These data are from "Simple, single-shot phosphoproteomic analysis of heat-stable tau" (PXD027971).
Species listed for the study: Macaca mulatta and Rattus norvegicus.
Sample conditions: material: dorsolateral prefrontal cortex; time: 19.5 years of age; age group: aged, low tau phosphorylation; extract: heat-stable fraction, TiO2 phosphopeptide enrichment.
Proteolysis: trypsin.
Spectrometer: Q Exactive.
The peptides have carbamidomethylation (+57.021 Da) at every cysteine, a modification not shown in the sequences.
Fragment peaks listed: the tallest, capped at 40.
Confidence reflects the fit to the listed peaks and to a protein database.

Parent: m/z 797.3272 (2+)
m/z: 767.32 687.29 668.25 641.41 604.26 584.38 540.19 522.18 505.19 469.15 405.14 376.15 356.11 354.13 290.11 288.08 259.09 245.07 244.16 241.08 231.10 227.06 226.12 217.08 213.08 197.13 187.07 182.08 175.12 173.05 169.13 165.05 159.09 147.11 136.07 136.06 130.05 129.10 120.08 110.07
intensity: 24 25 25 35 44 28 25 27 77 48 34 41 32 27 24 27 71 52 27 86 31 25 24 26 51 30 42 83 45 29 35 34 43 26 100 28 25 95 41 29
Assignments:
182.08: y(1)
354.13: y(3)
469.15: y(4)
540.19: y(5)
376.15: b(3)
668.25: b(5)
767.32: b(6)
522.18: y(5)-H2O
288.08: internal DDG
505.19: internal PDYE
604.26: internal PDYEV
136.07: Y immonium
159.09: W immonium
Possible sequences:
#1 YPDYEVTWADDGY (confidence 90%)
Mods: none | Chemical formula: C74H92N14O26 | Calculated mass: 1592.6307 Da | Precursor mass error: +5.7 ppm | Explained intensity: 36% | Bonds covered: 7 of 12 | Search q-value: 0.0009 | Source protein: 14 kDa phosphohistidine phosphatase (Phpt1, A6JT83) | Residues: 112-124 | Protein's organism: Rattus norvegicus | Precursor neutral mass: 1592.640 Da | Order not fixed by the main ion series: Y1-D3, Y4-E5, T7-W8, D11-G12